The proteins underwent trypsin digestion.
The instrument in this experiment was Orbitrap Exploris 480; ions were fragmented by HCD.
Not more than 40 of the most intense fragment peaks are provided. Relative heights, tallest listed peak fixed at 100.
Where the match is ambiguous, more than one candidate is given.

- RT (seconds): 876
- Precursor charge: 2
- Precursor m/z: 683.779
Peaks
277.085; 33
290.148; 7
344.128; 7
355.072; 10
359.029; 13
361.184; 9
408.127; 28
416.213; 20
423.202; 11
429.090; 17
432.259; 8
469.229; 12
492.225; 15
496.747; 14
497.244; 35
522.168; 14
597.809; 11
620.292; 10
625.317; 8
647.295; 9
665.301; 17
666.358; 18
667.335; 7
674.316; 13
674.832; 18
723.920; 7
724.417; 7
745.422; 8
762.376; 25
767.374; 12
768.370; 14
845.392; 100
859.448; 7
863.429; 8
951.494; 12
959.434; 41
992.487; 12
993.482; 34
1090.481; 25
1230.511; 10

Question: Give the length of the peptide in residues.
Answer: Its length is 11 residues.

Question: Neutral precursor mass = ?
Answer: 1365.543 Da, from (m/z − 1.00728) × 2.

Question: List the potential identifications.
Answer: {"M[+15.9949]EMNPQQMADR": "very strong, 99%"}

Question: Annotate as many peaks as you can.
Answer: 277.085 [b2], 290.148 [y2], 344.128 [b3-CH4SO], 361.184 [y3], 408.127 [b3], 423.202 [y7^2], 492.225 [y4], 522.168 [b4], 620.292 [y5], 845.392 [y7], 959.434 [y8], 1090.481 [y9]